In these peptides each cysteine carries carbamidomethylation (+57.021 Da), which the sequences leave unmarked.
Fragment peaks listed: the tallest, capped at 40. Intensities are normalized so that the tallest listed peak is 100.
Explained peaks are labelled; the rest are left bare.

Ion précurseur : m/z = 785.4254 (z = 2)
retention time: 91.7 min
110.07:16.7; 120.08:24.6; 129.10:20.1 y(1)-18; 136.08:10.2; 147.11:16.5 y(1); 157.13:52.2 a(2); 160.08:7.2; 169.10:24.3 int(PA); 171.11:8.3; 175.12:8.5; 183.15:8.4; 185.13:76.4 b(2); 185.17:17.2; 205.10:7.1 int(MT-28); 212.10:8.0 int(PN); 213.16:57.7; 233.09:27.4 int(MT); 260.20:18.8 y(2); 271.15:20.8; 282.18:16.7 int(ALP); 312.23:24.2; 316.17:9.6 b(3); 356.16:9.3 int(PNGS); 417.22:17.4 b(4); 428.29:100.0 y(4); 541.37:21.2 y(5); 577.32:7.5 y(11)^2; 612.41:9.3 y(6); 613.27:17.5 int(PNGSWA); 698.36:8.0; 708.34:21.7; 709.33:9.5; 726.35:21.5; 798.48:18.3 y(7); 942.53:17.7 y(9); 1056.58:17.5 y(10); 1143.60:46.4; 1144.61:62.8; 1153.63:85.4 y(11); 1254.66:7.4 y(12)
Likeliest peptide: ALMTPNGSWALPAIK
Chance of being right: 0.99
Modifications: none; Elemental formula: C72H116N18O19S; Calculated monoisotopic mass: 1568.8385 Da; Matched intensity: 62%; Species: Streptococcus mutans

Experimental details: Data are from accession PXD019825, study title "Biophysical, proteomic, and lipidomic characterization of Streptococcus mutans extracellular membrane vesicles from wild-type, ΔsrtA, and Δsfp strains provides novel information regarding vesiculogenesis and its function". Species of origin: Streptococcus mutans serotype C. Sample conditions: material: cytoplasmic membrane; medium: Terleckyj defined medium; genotype: srtA deletion. Cleaved with trypsin. Data were collected on Q Exactive HF.